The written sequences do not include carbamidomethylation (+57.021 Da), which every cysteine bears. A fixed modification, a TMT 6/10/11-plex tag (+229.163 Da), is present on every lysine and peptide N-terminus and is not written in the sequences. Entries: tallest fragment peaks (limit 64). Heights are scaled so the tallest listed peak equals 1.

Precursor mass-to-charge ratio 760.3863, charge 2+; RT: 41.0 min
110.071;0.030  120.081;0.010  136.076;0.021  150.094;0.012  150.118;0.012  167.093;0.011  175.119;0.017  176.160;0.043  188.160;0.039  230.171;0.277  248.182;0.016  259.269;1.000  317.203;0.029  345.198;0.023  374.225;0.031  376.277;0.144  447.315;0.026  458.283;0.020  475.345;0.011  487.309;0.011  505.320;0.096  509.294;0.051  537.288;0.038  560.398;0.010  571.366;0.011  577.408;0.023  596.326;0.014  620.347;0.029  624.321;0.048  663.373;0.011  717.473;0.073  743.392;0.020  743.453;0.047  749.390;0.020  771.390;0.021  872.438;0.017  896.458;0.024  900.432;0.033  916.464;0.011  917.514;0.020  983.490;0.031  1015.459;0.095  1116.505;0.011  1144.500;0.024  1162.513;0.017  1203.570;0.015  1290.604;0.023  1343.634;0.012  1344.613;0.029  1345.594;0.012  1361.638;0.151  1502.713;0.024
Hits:
#1 SGYSFEN(deam)EK [99%]
Mods: deamidation on N7; Precursor mass error: -1.8 ppm; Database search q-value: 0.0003; Observed mass: 1518.758 Da
Peaks accounted for:
376.28 y1
505.32 y2
620.35 y3
749.39 y4
896.46 y5
983.49 y6
1203.57 y8
317.20 b1
374.23 b2
537.29 b3
624.32 b4
771.39 b5
900.43 b6
1015.46 b7
1144.50 b8
487.31 y2-18
509.29 a3
596.33 a4
743.39 a5
872.44 a6
1116.51 a8
120.08 F immonium
136.08 Y immonium
230.17 tag ion

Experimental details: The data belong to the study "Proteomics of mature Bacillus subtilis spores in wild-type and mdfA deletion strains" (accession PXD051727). The sample was prepared from Bacillus subtilis PY79. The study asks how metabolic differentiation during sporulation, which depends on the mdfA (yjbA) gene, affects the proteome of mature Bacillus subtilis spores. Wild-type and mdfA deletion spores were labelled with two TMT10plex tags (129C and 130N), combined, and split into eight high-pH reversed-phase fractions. The sample: strain: PY79; material: mature spores; extract: high pH reversed-phase peptide fraction; fraction: 1. The proteins underwent trypsin digestion. The mass spectrometer used for acquisition was Orbitrap Fusion.